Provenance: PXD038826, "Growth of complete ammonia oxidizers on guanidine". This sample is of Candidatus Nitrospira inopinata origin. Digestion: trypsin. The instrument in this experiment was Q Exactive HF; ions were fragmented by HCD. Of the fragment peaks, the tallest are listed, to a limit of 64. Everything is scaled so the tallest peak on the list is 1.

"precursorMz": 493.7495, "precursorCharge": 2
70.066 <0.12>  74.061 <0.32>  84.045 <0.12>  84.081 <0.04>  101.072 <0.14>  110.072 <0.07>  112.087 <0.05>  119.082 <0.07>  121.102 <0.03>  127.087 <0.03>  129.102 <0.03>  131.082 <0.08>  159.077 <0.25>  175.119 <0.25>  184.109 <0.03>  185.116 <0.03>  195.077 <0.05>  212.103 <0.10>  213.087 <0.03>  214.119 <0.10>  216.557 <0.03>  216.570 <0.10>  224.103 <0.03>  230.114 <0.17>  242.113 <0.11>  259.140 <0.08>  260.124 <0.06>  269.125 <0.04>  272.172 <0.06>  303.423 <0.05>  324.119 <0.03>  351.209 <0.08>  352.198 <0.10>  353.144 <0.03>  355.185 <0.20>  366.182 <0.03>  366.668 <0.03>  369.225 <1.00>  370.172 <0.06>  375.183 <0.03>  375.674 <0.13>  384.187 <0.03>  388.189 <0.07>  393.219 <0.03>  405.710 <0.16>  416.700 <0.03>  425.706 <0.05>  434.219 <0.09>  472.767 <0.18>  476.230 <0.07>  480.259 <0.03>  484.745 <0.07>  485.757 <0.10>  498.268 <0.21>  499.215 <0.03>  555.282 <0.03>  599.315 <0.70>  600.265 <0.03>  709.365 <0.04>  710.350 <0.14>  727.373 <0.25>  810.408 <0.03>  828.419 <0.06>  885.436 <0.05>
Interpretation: TGTQTEPPR
Certainty: very strong, 99%
Modifications: none
Calculated mass: 985.4829 Da
Precursor error: +1.6 ppm
Intensity explained: 74%
Source protein: Uncharacterized protein (NITINOP_3230, A0A0S4KY77)
Organism: Candidatus Nitrospira
Measured neutral mass: 985.484 Da
Fragment ions:
mz,ion
70.066,P immonium
74.061,a(1)
84.045,E-H2O immonium
101.072,Q immonium
112.087,R-NH3 immonium
131.082,a(2)
159.077,b(2)
175.119,y(1)
212.103,int(TQ-H2O)
230.114,int(TQ)
242.113,b(3)-H2O
260.124,b(3)
272.172,y(2)
352.198,y(3)-NH3
355.185,y(6)-H2O(2+)
369.225,y(3)
370.172,b(4)-H2O
405.710,y(7)-H2O(2+)
434.219,y(8)-H2O(2+)
480.259,y(4)-H2O
484.745,p-H2O(2+)
498.268,y(4)
599.315,y(5)
600.265,b(6)-H2O
709.365,y(6)-H2O
710.350,y(6)-NH3
727.373,y(6)
810.408,y(7)-H2O
828.419,y(7)
885.436,y(8)